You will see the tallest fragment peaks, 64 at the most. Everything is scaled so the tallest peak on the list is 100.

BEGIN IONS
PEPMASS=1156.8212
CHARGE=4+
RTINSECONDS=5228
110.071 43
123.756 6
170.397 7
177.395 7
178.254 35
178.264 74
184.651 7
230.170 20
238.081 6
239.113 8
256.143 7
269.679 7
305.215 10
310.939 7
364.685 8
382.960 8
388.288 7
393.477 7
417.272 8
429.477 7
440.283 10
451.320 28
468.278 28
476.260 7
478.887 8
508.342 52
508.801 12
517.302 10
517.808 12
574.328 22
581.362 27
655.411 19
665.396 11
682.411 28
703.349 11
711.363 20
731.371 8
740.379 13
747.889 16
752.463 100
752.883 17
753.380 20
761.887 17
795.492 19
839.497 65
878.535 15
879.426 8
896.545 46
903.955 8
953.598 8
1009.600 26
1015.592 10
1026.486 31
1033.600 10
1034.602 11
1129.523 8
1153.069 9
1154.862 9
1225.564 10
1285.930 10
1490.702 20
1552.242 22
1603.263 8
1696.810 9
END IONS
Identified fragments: y1 at 451.320 | y2 at 508.342 | y3 at 655.411 | y4 at 752.463 | y5 at 839.497 | y7 at 1009.600 | b1 at 468.278 | b2 at 581.362 | b3 at 682.411 | b4 at 795.492 | b5 at 896.545 | b6 at 1033.600 | b6++ at 517.302 | b7++ at 574.328 | b9++ at 711.363 | b10++ at 761.887 | b5-H2O at 878.535 | b6-H2O at 1015.592 | b10-H2O++ at 752.883 | b10-NH3++ at 753.380 | a1 at 440.283 | int TH at 239.113 | imm. H at 110.071 | intact tag at 305.215 | b6++ iso1 at 517.808 | b6 iso1 at 1034.602
ID: (+304.21)-YLTLTHNC(+57.02)NTPWADNWLVDRGDDEAESHGLSPFGK(+304.21) (confidence 90%)
Modifications: a TMTpro tag on the N-terminus, carbamidomethylation on C8 and a TMTpro tag on K35
Formula: C192[13C]14H305N51[15N]4O64S
Calculated mass: 4623.2374 Da
Share of listed intensity explained: 59%
Bonds covered: 15 of 34
From protein: Dipeptidase 1 (Dpep1, P31428)
Residues: 163-197
Order taken from the database: C8-N9, P11-H28, G29-L30

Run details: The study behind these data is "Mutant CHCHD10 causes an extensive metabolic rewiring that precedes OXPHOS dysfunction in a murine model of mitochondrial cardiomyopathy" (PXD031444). Sampled organism(s): Mus musculus. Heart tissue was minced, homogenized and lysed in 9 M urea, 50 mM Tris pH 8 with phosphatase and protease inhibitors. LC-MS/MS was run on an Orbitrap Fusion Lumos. Sample details: material: heart. Proteolysis: trypsin. Fragmentation: HCD; instrument: Orbitrap Fusion Lumos.